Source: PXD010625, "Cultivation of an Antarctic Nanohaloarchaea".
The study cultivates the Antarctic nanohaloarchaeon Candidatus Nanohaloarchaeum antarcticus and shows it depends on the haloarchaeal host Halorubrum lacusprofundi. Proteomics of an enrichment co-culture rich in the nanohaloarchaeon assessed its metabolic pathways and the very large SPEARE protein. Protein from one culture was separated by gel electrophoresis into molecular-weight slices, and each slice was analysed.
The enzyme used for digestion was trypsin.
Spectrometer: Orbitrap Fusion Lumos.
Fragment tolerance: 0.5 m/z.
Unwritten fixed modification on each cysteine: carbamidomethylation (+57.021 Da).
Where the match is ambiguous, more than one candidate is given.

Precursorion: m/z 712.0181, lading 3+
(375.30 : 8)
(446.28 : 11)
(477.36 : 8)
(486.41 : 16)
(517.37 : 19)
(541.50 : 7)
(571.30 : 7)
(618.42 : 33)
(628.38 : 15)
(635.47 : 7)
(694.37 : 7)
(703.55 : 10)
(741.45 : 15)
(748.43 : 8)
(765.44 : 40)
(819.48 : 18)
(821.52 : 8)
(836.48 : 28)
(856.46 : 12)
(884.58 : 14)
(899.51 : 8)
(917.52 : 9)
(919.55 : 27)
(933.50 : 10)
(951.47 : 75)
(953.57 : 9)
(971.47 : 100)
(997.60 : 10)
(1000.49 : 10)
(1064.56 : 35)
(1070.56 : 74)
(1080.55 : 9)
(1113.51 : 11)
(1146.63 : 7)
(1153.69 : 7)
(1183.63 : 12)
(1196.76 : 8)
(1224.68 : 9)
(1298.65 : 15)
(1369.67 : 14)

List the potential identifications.
RLDGEGIDDVIDAFTAAAER - 0.99

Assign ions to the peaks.
* 375.30 = y3
* 446.28 = y4
* 517.37 = y5
* 618.42 = y6
* 765.44 = y7
* 836.48 = y8
* 951.47 = y9
* 1064.56 = y10
* 571.30 = b5
* 628.38 = b6
* 741.45 = b7
* 856.46 = b8
* 971.47 = b9
* 486.41 = b9^2+
* 1070.56 = b10
* 1183.63 = b11
* 1298.65 = b12
* 1369.67 = b13
* 748.43 = y7-17
* 819.48 = y8-17
* 1146.63 = y11-17

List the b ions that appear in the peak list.
b5, b6, b7, b8, b9, b10, b11, b12 and b13.

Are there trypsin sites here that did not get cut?
Yes; the enzyme missed 1, after R1.

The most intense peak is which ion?
Peak m/z 971.47 -> b9: the first 9 residues (RLDGEGIDD), charge 1+.

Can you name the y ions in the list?
y3, y4, y5, y6, y7, y8, y9 and y10.